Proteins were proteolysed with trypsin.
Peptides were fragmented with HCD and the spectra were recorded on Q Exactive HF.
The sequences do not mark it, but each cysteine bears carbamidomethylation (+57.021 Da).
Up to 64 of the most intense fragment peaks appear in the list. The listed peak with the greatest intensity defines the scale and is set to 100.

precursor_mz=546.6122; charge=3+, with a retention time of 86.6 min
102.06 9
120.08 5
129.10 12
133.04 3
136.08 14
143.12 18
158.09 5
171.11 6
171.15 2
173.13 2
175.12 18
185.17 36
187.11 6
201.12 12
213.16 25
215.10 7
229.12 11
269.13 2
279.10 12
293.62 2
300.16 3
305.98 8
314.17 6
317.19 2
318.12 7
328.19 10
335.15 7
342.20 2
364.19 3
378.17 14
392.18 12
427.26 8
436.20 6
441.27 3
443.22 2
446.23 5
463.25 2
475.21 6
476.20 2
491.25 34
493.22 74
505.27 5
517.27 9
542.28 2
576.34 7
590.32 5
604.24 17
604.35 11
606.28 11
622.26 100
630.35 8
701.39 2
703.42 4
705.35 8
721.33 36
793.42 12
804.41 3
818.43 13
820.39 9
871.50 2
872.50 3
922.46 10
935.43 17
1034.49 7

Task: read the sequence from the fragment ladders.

Neutral precursor mass: 1636.815 Da, from m/z 546.6122 at charge 3+.

The y series goes from the C-terminus, and its starting value is water plus a proton (19.018):
y1 175.12: +156.10 = R
y2 335.15: +160.03 = C(+57.02)
y3 436.20: +101.05 = T
y4 493.22: +57.02 = G
y5 622.26: +129.04 = E
y6 721.33: +99.07 = V
y7 820.39: +99.06 = V
y8 935.43: +115.04 = D
y9 1034.49: +99.06 = V
Mass difference, last y ion to MH+: 603.33 = a gap that this step does not resolve

b-ion series, N-terminus onward, starting at 1.007 (a proton):
b2 213.16: +212.15 = possibly L/I + V
b4 491.25: +278.09 = possibly D + Y, or F + M, or M + M(+15.99)
b(n) 818.43: +327.18 = a gap that this step does not resolve

Across the two ladders, b 491.25 to the complement of y 1034.49: 113.09 = L/I

Together the steps give [212.15][278.09]LVDVVEGTCR, with each open stretch written as its mass. Each L may be isoleucine.

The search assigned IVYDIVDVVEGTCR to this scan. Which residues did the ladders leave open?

- IV: calculated 212.152, observed 212.15
- YD: calculated 278.090, observed 278.09
Calculated mass 1636.813 Da; observed 1636.815 Da.

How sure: 0.99
Labelled peaks: y1 = 175.12 | y2 = 335.15 | y3 = 436.20 | y4 = 493.22 | y5 = 622.26 | y6 = 721.33 | y7 = 820.39 | y8 = 935.43 | y9 = 1034.49 | b2 = 213.16 | b4 = 491.25 | b7 = 818.43 | y1-NH3 = 158.09 | y2-NH3 = 318.12 | y4-H2O = 475.21 | y4-NH3 = 476.20 | a2 = 185.17 | a4 = 463.25 | VD-CO internal = 187.11 | DI-CO internal = 201.12 | VD internal = 215.10 | DI internal = 229.12 | YD internal = 279.10 | VDV internal = 314.17 | DIV internal = 328.19 | VYD internal = 378.17 | YDI internal = 392.18 | IVDV internal = 427.26 | DIVD internal = 443.22 | imm. E = 102.06 | imm. C(cam) = 133.04 | imm. Y = 136.08